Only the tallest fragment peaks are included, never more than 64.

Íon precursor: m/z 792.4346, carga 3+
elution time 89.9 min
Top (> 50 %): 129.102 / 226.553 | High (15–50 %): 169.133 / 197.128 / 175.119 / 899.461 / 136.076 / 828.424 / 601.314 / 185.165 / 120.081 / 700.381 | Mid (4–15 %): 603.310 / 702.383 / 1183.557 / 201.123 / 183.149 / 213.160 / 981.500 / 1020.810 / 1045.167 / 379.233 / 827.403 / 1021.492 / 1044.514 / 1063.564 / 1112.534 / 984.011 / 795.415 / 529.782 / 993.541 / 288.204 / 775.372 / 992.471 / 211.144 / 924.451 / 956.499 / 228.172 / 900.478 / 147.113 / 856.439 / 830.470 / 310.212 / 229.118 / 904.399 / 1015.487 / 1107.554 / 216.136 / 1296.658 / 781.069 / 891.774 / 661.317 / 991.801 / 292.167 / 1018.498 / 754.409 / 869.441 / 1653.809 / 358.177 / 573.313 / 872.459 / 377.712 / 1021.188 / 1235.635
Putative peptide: IVPVISLPM(ox)LLANESNTEYKK, probability 90%
Modified residues: oxidation on M9 | Molecular formula: C107H179N25O33S | Precursor mass error: +0.1 ppm | Share of listed intensity explained: 29% | Protein: Chemotaxis signal transduction protein (Ferpe_0478, H9UAS4) | Species: Fervidobacterium pennivorans
Ion assignments:
ion	m/z
y1-H2O	129.102
Imm-Y	136.076
y1	147.113
a2	185.165
b2	213.160
b3	310.212
y14-CH4SO++	795.415
y14++	827.403
y7	869.441
y17++	984.011
y9	1112.534
y10	1183.557
y11	1296.658
y14	1653.809

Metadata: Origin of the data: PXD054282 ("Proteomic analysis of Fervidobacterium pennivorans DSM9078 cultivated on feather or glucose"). Species sampled: Fervidobacterium pennivorans DSM 9078. The protease used was trypsin. Spectrometer: Orbitrap Exploris 480.